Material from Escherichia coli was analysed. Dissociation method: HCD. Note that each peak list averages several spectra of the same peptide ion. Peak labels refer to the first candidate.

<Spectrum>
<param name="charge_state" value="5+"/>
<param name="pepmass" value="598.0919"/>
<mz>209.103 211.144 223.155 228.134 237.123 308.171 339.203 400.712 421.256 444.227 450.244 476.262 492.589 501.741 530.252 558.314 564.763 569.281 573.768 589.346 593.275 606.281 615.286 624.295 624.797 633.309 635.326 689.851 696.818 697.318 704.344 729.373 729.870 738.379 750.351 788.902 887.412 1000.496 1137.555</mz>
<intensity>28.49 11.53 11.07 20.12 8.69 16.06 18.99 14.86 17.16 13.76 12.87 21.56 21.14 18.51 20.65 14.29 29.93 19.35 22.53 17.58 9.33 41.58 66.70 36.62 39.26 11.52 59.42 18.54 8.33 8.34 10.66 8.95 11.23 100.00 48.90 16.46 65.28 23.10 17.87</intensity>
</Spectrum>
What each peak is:
450.244: y4
635.326: y6 +GQ
750.351: y7 +N(+0.98)
887.412: y8 +H
1000.496: y9 +I
1137.555: y10 +H
569.281: y10++
633.309: y11++ +Q
689.851: y12++ +L
738.379: y13++ +P
492.589: y13+++
788.902: y14++ +T
209.103: b2 +HA
308.171: b3 +V
421.256: b4 +I
558.314: b5 +H
400.712: b7++ +NQ
444.227: b8++ +S
501.741: b9++ +N(+0.98)
530.252: b10++ +G
573.768: b11++ +S
624.295: b12++ +T
624.797: y11-NH3++
729.870: y13-NH3++
564.763: b11-H2O++
615.286: b12-H2O++
696.818: b13-H2O++
211.144: internal PL
339.203: internal PLQ
476.262: internal PLQH
589.346: internal PLQHI
697.318: b13-H2O++ 13C
Proposed peptides:
- HAVIHNQSN(+0.98)GSTYTPLQHIHN(+0.98)GQGAFR: highly likely
Mods: deamidation on N9 and deamidation on N21; Formula: C129H192N42O41; Matched intensity: 89%; Backbone bonds with an ion: 20 of 26; Source protein: 2-oxoglutarate dehydrogenase E1 component (sucA, P0AFG3); Residues: 627-653; Species: Escherichia coli